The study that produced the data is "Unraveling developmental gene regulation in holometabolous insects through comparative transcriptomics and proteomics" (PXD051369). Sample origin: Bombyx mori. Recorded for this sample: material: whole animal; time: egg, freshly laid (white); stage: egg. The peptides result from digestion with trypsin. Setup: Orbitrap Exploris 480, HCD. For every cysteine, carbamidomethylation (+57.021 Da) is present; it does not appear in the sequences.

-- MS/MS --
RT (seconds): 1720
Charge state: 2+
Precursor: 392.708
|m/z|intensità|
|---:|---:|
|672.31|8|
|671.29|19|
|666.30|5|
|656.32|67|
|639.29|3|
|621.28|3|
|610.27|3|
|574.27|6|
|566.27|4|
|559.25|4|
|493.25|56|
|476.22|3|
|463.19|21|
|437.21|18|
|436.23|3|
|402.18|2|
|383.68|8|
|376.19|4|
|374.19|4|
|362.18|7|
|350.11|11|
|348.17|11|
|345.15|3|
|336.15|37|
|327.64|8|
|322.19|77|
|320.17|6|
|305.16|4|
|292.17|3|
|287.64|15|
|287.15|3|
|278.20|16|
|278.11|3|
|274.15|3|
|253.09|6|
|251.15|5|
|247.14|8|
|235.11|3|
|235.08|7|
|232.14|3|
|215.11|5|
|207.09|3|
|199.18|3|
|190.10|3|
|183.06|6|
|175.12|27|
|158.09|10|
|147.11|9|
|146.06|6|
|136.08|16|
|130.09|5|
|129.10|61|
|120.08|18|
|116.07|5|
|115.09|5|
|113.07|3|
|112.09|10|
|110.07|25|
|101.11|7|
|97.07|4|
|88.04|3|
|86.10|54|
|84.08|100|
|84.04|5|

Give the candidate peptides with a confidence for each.
KYGGFGR
Est. probability: 99%

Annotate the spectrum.
m/z 84.08: imm(K-NH3)
m/z 101.11: a1
m/z 112.09: imm(R-NH3)
m/z 120.08: imm(F)
m/z 136.08: imm(Y)
m/z 158.09: y1-NH3
m/z 175.12: y1
m/z 215.11: y2-NH3
m/z 232.14: y2
m/z 274.15: b2-H2O
m/z 278.11: YGG internal
m/z 292.17: b2
m/z 362.18: y3-NH3
m/z 436.23: y4
m/z 476.22: y5-NH3
m/z 493.25: y5
m/z 639.29: y6-NH3
m/z 656.32: y6

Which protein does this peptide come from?
1,4-alpha-glucan branching enzyme (A0A8R2GAR6), residues 641 to 647.